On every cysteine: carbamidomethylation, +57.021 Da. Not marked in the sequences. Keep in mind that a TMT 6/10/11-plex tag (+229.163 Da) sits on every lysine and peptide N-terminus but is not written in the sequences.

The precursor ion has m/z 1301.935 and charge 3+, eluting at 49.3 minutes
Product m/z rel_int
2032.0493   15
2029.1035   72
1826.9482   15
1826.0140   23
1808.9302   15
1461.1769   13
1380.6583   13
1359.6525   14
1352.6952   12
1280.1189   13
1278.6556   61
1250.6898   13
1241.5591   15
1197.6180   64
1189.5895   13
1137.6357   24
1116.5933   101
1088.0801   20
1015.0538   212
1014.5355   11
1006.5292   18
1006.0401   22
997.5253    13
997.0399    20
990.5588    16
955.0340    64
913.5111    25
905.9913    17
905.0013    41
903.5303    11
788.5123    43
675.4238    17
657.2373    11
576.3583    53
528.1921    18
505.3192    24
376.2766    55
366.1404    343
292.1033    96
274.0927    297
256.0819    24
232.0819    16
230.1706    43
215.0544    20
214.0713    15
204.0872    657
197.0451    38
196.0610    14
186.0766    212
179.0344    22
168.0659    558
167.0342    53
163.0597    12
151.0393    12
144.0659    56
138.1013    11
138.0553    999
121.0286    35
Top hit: NMTLFSDLVAEK with an N-glycan of about 2077 Da, composition not settled, taking the precursor as the M+1 isotope peak
Probability: 90%
Observed mass: 3902.783 Da
Matched peaks:
138.06 → ox HexNAc fragment
204.09 → ox HexNAc
168.07 → ox HexNAc-2H2O
366.14 → ox HexHexNAc
186.08 → ox HexNAc-H2O
1015.05 → Y1 2+
1116.59 → Y2 2+
2029.10 → Y1
1197.62 → Y3 2+
1278.66 → Y4 2+
144.07 → ox HexNAc fragment
376.28 → y1
576.36 → y3
788.51 → y5
230.17 → intact tag
913.51 → Y0 2+
505.32 → y2
1137.64 → y8
1826.01 → Y0
1088.08 → Y1+Fuc 2+
528.19 → ox Hex2HexNAc
675.42 → y4
990.56 → y7
1359.65 → Y5 2+
1250.69 → b9
903.53 → y6

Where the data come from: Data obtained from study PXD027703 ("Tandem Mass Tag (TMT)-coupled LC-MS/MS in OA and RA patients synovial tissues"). The specimen is from Homo sapiens. Sample details: run type: fraction series; material: synovial tissue; mixed groups: rheumatoid arthritis pools and osteoarthritis pools; extract: high pH reversed-phase peptide fraction. Protease used: trypsin. Run on Q Exactive, fragmented with HCD.